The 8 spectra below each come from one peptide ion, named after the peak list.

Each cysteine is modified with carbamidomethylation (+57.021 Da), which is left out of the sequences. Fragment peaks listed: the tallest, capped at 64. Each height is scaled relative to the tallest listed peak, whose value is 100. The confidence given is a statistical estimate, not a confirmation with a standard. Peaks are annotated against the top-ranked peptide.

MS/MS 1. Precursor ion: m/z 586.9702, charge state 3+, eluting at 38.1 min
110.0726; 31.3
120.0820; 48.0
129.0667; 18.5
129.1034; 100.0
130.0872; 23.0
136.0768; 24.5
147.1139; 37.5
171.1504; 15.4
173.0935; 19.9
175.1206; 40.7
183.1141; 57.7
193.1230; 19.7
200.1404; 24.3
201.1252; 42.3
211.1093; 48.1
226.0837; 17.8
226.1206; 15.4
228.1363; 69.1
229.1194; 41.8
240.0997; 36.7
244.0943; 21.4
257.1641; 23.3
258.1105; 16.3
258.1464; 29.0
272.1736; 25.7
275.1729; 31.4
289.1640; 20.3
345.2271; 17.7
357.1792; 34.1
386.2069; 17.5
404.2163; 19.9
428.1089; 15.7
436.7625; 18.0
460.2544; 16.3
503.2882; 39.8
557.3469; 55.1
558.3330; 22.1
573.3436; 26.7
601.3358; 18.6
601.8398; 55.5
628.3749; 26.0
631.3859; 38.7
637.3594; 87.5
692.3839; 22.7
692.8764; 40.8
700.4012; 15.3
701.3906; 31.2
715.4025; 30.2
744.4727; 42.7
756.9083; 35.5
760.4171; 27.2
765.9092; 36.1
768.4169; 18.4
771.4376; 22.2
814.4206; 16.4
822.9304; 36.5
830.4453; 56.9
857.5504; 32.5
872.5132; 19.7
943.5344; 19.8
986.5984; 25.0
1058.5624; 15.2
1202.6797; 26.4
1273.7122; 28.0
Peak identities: y1 at 147.1139 | y2 at 275.1729 | y3 at 404.2163 | y4 at 503.2882 | y5 at 631.3859 | y6 at 744.4727 | y7 at 857.5504 | y8 at 986.5984 | y9(2+) at 558.3330 | y10 at 1202.6797 | y10(2+) at 601.8398 | y11 at 1273.7122 | y11(2+) at 637.3594 | y12(2+) at 701.3906 | y13(2+) at 765.9092 | y14(2+) at 822.9304 | b2 at 228.1363 | b3 at 357.1792 | y1-H2O at 129.1034 | y1-NH3 at 130.0872 | y2-H2O at 257.1641 | y2-NH3 at 258.1464 | y3-H2O at 386.2069 | y12-H2O(2+) at 692.3839 | y12-NH3(2+) at 692.8764 | y13-H2O(2+) at 756.9083 | y14-NH3(2+) at 814.4206 | b2-NH3 at 211.1093 | a2 at 200.1404 | internal VE-CO at 201.1252 | internal NE-H2O at 226.0837 | internal VE at 229.1194 | internal EQ-H2O at 240.0997 | internal NE at 244.0943 | internal EQ at 258.1105
Shortlist:
1. LNEQASEEILKVEQK selected as M+1 [strong]
Explained intensity: 62%
Order taken from the database: none

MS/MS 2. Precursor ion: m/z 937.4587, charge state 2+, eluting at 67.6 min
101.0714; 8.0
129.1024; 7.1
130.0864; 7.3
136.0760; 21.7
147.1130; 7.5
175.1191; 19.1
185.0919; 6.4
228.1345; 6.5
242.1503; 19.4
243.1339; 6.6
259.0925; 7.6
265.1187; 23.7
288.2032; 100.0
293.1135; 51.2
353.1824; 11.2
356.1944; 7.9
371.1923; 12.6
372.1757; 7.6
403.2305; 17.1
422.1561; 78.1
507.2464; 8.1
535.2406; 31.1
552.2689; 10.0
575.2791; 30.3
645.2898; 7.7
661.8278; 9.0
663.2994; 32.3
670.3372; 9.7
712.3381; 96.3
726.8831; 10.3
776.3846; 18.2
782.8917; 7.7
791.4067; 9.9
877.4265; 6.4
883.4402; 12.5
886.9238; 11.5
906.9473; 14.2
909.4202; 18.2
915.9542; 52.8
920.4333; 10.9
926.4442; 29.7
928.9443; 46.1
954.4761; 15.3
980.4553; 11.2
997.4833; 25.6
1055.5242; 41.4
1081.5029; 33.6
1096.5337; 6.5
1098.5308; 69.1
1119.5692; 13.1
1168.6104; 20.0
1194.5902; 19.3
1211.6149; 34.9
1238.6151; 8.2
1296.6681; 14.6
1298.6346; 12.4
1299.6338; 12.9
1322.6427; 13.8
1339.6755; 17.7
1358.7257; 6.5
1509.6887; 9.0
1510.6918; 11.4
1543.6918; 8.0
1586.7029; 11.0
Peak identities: y1 at 175.1191 | y2 at 288.2032 | y3 at 403.2305 | y5 at 575.2791 | y6 at 712.3381 | y8 at 926.4442 | y9 at 997.4833 | y10 at 1098.5308 | y11 at 1211.6149 | y12 at 1339.6755 | y12(2+) at 670.3372 | y13(2+) at 726.8831 | y14(2+) at 791.4067 | b2 at 293.1135 | b3 at 422.1561 | b4 at 535.2406 | b5 at 663.2994 | b6 at 776.3846 | b7 at 877.4265 | b11 at 1299.6338 | b14 at 1586.7029 | y8-NH3 at 909.4202 | y9-NH3 at 980.4553 | y10-NH3 at 1081.5029 | y11-NH3 at 1194.5902 | y12-NH3 at 1322.6427 | y12-NH3(2+) at 661.8278 | y14-NH3(2+) at 782.8917 | b5-H2O at 645.2898 | a2 at 265.1187 | a4 at 507.2464 | prec-NH3(2+) at 928.9443 | internal LQ at 242.1503 | internal EL at 243.1339 | internal EE at 259.0925 | internal ELQ-H2O at 353.1824 | internal ELQ at 371.1923 | internal EEL at 372.1757 | imm Q at 101.0714 | imm Y at 136.0760
Shortlist:
1. YEELQITAGR[Deamidated]HGDDLR [very strong]
Explained intensity: 76%
Order taken from the database: Y1-E2, G9-R10, G12-D13

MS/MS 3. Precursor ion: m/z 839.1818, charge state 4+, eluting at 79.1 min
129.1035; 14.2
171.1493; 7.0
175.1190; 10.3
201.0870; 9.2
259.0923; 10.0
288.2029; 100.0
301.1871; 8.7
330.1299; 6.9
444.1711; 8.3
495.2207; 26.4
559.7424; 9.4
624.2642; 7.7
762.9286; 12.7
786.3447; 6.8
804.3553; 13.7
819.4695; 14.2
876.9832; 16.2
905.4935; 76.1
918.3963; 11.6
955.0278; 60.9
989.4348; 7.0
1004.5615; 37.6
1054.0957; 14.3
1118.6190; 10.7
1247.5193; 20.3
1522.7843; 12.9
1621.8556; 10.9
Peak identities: y1 at 175.1190 | y2 at 288.2029 | y14(2+) at 762.9286 | y15(2+) at 819.4695 | y16(2+) at 876.9832 | y17(2+) at 905.4935 | y18(2+) at 955.0278 | y19(2+) at 1004.5615 | y20(2+) at 1054.0957 | y21(2+) at 1118.6190 | b7 at 804.3553 | b8 at 918.3963 | b9 at 989.4348 | b9(2+) at 495.2207 | b10(2+) at 559.7424 | b11 at 1247.5193 | b11(2+) at 624.2642 | b7-H2O at 786.3447 | internal AE at 201.0870 | internal EE at 259.0923 | internal AEE at 330.1299 | internal NAEE at 444.1711
Shortlist:
1. [Carbamyl]-N[Deamidated]GEKMSINAEEVVVGDLVEVKGGDRIPADLR [strong]
Explained intensity: 90%
Order taken from the database: N1-I7, V18-D29

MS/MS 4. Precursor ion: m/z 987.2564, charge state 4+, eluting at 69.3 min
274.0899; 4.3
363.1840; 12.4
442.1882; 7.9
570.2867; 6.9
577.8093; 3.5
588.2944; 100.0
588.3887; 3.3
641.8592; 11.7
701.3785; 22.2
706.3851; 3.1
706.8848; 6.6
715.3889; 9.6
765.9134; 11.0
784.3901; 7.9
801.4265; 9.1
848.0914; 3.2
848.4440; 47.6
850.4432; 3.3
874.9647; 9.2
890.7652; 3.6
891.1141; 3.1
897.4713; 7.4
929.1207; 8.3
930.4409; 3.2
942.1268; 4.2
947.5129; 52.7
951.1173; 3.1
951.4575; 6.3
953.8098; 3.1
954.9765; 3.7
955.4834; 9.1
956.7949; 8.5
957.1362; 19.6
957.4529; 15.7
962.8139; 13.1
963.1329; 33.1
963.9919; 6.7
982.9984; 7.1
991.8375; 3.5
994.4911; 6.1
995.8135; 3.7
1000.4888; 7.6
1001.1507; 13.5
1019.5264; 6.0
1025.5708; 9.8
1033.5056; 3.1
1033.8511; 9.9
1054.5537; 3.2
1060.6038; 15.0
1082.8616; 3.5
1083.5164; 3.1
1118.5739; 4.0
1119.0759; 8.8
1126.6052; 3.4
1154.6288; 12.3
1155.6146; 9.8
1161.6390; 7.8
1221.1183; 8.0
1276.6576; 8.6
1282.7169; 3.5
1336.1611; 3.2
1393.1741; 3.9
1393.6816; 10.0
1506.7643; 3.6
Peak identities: y3 at 363.1840 | y5 at 588.2944 | y6 at 701.3785 | y7 at 848.4440 | y8 at 947.5129 | y9 at 1060.6038 | y10 at 1161.6390 | y11 at 1276.6576 | y13 at 1506.7643 | y17(2+) at 955.4834 | y18(2+) at 1019.5264 | b7 at 784.3901 | b8 at 897.4713 | b9 at 1025.5708 | b10 at 1154.6288 | b10(2+) at 577.8093 | b11 at 1282.7169 | b11(2+) at 641.8592 | b12(2+) at 715.3889 | b13(2+) at 765.9134 | b14(2+) at 801.4265 | b15(2+) at 874.9647 | b16(2+) at 954.9765 | b18(2+) at 1054.5537 | b19(2+) at 1118.5739 | b23(3+) at 890.7652 | b24(2+) at 1393.1741 | b24(3+) at 929.1207 | b25(3+) at 962.8139 | b26(3+) at 1000.4888 | b27(3+) at 1033.5056 | y5-H2O at 570.2867 | b12-H2O(2+) at 706.3851 | b12-NH3(2+) at 706.8848 | prec-NH3(4+) at 982.9984 | internal PQTD at 442.1882 | b19(2+) 13C at 1119.0759 | b24(2+) 13C at 1393.6816
Shortlist:
1. TQTPRAELKEKFTAFCKAQGFTEDTIVFLPQTDK [very strong]
Explained intensity: 72%
Order taken from the database: T1-E7, G20-F21, T22-E23, P30-Q31, T32-K34

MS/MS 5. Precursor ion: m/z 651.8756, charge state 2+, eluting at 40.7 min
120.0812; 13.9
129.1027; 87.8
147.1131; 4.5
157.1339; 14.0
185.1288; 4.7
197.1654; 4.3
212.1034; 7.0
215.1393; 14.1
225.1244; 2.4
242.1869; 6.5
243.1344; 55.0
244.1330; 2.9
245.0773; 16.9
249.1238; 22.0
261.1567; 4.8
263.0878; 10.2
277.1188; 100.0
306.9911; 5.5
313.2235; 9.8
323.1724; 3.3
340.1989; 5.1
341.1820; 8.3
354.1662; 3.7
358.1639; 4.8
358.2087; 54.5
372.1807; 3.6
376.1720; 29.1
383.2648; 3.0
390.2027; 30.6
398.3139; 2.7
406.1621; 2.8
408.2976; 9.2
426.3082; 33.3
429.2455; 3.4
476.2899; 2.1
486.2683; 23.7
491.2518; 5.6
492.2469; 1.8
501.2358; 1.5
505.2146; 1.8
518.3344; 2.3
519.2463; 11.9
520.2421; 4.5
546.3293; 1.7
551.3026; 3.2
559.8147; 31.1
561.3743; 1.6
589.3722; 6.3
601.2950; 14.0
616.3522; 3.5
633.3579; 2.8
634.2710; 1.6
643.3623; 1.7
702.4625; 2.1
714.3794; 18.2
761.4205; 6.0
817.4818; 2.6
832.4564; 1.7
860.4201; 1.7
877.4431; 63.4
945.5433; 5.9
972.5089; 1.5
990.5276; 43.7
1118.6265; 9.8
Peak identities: y1 at 147.1131 | y2 at 261.1567 | y3 at 358.2087 | y4 at 429.2455 | y5 at 486.2683 | y6 at 601.2950 | y7 at 714.3794 | y8 at 877.4431 | y9 at 990.5276 | y10 at 1118.6265 | y10(2+) at 559.8147 | y11(2+) at 616.3522 | b2 at 185.1288 | b3 at 313.2235 | b4 at 426.3082 | b5 at 589.3722 | b6 at 702.4625 | b7 at 817.4818 | b9 at 945.5433 | y1-H2O at 129.1027 | y2-NH3 at 244.1330 | y3-H2O at 340.1989 | y3-NH3 at 341.1820 | y8-NH3 at 860.4201 | y9-H2O at 972.5089 | y10-NH3(2+) at 551.3026 | b4-H2O at 408.2976 | a2 at 157.1339 | a4 at 398.3139 | a5 at 561.3743 | prec-NH3(2+) at 643.3623 | internal PN at 212.1034 | internal LK at 242.1869 | internal LKIY at 518.3344
Shortlist:
1. ALKIYLDGAPNK [very strong]
Explained intensity: 57%
Order taken from the database: none

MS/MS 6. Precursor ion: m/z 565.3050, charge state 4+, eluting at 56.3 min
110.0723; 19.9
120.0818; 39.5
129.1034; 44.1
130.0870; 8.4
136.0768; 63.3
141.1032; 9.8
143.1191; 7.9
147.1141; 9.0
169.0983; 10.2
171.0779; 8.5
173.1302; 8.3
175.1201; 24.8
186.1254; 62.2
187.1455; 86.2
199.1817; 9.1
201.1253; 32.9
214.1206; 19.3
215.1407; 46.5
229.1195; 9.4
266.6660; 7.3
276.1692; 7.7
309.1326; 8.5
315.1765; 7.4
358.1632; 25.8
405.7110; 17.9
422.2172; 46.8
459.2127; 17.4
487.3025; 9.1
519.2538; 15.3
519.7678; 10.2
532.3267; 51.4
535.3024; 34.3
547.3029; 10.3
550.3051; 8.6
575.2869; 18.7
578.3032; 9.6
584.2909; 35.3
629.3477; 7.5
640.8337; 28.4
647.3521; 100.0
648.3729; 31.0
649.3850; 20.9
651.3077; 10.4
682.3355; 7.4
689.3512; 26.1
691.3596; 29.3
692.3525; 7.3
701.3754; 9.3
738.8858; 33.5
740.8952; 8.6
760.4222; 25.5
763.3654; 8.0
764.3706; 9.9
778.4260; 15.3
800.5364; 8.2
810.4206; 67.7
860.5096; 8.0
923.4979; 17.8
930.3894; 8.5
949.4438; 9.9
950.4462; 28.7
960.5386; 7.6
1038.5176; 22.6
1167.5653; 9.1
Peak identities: y1 at 147.1141 | y7 at 810.4206 | y8 at 923.4979 | y9(2+) at 519.7678 | y10 at 1167.5653 | y10(2+) at 584.2909 | y11(2+) at 640.8337 | y12(2+) at 691.3596 | y13(2+) at 740.8952 | b2 at 214.1206 | b5 at 578.3032 | b7 at 778.4260 | y1-NH3 at 130.0870 | y6-H2O at 629.3477 | y10-H2O(2+) at 575.2869 | b7-H2O at 760.4222 | b9-H2O at 960.5386 | a2 at 186.1254 | a5 at 550.3051 | imm H at 110.0723 | imm Y at 136.0768
Shortlist:
1. NVVHQLSVTLEDLYN[Deamidated]GVTKK [strong]
Explained intensity: 34%
Order taken from the database: N1-V2, V3-Q5, L6-S7, Y14-K19

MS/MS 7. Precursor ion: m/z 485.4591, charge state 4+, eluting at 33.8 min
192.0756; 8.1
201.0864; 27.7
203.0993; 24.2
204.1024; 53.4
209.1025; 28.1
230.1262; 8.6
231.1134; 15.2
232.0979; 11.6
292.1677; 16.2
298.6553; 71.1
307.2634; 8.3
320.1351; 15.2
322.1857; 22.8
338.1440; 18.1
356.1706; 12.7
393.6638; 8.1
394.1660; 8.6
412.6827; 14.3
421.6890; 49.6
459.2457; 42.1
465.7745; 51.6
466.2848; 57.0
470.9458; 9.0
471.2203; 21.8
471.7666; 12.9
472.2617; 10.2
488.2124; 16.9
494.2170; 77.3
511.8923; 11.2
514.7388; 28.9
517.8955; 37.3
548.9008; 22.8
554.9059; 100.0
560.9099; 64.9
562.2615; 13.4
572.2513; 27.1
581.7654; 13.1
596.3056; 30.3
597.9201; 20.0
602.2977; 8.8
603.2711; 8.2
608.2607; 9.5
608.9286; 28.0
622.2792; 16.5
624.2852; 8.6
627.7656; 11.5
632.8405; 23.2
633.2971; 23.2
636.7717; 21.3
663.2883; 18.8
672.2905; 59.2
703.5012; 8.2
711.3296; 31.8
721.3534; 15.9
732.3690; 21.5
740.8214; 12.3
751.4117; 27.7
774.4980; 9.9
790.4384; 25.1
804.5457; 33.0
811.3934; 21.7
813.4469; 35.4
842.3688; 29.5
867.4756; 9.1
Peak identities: y2 at 322.1857 | y3 at 459.2457 | y3(2+) at 230.1262 | y4 at 596.3056 | y4(2+) at 298.6553 | y5 at 711.3296 | y5(2+) at 356.1706 | y6 at 842.3688 | y6(2+) at 421.6890 | y7(2+) at 471.2203 | y8(2+) at 514.7388 | y9(2+) at 572.2513 | y10(2+) at 636.7717 | y11(2+) at 672.2905 | y12(2+) at 740.8214 | y12(3+) at 494.2170 | y13(3+) at 517.8955 | y14(3+) at 560.9099 | y6-H2O(2+) at 412.6827 | y10-H2O(2+) at 627.7656 | y11-H2O(2+) at 663.2883 | internal EA at 201.0864 | internal AH at 209.1025 | internal VM at 231.1134 | internal EAH-H2O at 320.1351 | internal EAH at 338.1440
Shortlist:
1. [Acetyl]-SEEAHAEDSVMDHHFR [very strong]
Explained intensity: 50%
Order taken from the database: S1-E2, F15-R16

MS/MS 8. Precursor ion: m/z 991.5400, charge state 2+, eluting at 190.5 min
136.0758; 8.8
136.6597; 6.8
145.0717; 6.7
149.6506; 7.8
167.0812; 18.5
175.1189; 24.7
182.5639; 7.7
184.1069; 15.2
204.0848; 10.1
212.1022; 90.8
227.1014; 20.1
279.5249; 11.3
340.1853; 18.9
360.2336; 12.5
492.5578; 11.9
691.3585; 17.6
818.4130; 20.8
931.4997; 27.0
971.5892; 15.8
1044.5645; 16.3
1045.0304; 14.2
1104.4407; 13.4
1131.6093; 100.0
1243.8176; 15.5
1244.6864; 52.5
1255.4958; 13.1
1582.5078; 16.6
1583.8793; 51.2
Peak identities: y1 at 175.1189 | y3 at 360.2336 | y7 at 818.4130 | y8 at 931.4997 | y9 at 1044.5645 | y10 at 1131.6093 | y11 at 1244.6864 | y14 at 1583.8793 | internal PN-CO at 184.1069 | internal PN at 212.1022 | internal PE at 227.1014 | internal PEL at 340.1853
Shortlist:
1. VSPNPELLSLLQNSEGKR selected as M+1 [strong]
Explained intensity: 70%
Order taken from the database: V1-N4, P5-L7, Q12-E15, G16-K17

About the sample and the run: Organism: Homo sapiens. For digestion, trypsin was used. Which fragmentation method? HCD.